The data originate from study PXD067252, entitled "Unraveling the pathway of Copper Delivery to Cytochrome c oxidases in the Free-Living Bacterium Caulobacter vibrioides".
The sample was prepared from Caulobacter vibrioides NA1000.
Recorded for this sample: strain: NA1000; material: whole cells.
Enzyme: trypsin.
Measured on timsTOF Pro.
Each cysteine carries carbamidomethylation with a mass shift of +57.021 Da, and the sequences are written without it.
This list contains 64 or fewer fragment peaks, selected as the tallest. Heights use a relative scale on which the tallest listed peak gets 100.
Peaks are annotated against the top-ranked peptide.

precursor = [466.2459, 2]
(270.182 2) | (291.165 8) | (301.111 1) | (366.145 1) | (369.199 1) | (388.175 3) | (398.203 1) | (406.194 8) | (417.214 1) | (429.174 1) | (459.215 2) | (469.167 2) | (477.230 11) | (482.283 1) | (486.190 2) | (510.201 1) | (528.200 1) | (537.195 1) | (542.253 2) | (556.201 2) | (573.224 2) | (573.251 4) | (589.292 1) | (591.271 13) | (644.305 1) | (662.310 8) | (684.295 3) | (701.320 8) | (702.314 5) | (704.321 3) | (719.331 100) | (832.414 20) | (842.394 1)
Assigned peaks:
* 291.17 = y3
* 406.19 = y4
* 477.23 = y5
* 591.27 = y6
* 662.31 = y7
* 719.33 = y8
* 832.41 = y9
* 270.18 = b3
* 459.22 = y5-18
* 644.31 = y7-18
* 701.32 = y8-18
* 301.11 = int(NAD)
Candidate: VLGANADGSK (confident, 99%)
Molecular formula: C38H66N12O15
Precursor mass error: +0.2 ppm
Share of listed intensity explained: 82%
Bond coverage: 7 of 9
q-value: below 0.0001
From protein: Catalase-peroxidase (katG, O31066)
Taxon: Caulobacter vibrioides
Observed mass: 930.477 Da